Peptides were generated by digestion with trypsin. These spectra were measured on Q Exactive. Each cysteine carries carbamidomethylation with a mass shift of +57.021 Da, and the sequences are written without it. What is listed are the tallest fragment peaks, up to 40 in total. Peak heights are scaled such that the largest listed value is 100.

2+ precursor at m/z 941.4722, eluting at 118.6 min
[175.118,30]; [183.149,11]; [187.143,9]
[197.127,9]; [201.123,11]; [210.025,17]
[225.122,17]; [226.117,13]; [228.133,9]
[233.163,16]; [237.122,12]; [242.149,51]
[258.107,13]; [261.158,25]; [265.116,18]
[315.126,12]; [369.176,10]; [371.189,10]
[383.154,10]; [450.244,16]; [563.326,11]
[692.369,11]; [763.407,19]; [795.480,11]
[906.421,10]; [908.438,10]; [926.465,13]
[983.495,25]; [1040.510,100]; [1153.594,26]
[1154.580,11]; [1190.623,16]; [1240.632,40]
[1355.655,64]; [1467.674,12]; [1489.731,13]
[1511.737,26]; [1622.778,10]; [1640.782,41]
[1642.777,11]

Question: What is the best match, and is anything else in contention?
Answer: IQEGVDSLGGYAEIFQR
Confidence: 99%

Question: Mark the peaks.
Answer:
  1040.510 y9
  1355.655 y12
  242.149 b2
  1640.782 y15
  1240.632 y11
  175.118 y1
  1153.594 y10
  1511.737 y14
  983.495 y8
  261.158 internal-IF
  763.407 y6
  225.122 b2-NH3
  233.163 internal-IF-CO
  450.244 y3
  258.107 internal-QE
  926.465 y7
  315.126 internal-QEG
  201.123 internal-SL
  563.326 y4
  692.369 y5
  1622.778 y15-H2O
  371.189 b3
  228.133 internal-LGG